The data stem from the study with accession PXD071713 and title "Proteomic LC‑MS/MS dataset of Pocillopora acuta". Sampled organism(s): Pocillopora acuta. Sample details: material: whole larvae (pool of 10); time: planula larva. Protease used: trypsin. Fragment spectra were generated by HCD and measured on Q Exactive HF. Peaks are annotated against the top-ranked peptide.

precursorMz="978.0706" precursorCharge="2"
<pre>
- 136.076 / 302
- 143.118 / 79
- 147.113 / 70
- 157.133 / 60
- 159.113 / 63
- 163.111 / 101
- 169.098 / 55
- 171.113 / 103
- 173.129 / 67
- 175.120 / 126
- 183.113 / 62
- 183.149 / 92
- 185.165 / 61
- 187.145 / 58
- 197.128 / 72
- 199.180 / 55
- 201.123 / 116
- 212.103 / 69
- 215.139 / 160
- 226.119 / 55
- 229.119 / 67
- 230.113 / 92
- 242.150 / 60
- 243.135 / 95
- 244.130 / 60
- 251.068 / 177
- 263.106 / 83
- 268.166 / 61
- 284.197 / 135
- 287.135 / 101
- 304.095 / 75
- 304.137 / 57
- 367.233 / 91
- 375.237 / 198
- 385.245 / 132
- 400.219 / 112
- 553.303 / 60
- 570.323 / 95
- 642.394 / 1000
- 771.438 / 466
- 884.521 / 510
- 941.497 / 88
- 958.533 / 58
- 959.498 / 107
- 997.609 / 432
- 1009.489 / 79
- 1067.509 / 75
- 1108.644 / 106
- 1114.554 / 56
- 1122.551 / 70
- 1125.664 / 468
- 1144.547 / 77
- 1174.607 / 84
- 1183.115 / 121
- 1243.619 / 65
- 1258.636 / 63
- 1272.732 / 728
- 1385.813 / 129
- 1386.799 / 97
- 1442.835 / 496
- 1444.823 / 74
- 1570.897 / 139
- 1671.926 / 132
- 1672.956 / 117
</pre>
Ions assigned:
y1 +R 175.120
y3 +SI 375.237
y6 +PAV 642.394
y7 +E 771.438
y8 +L 884.521
y9 +L 997.609
y10 +Q 1125.664
y11 +F 1272.732
y12 +L 1385.813
y13 +G 1442.835
y14 +Q 1570.897
b2 +GL 171.113
b3 +I 284.197
b4 +T 385.245
b6 +QG 570.323
b9 +LFQ 958.533
y10-NH3 1108.644
b4-H2O 367.233
b6-NH3 553.303
a2 143.118
PA internal 169.098
SI-CO internal 173.129
SI-H2O internal 183.113
IT-CO internal 187.145
IT-H2O internal 197.128
SI internal 201.123
TQ-H2O internal 212.103
IT internal 215.139
TQ internal 230.113
QL internal 242.150
LE internal 243.135
PAV internal 268.166
TQG internal 287.135
ITQG internal 400.219
Candidate sequences:
#1 GLITQGLFQLLEPAVSIR - 0.99
Calculated mass: 1954.1251 Da
Mass error: +0.8 ppm
Explained intensity: 71%
Bond coverage: 13 of 17
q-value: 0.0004
Measured neutral mass: 1954.127 Da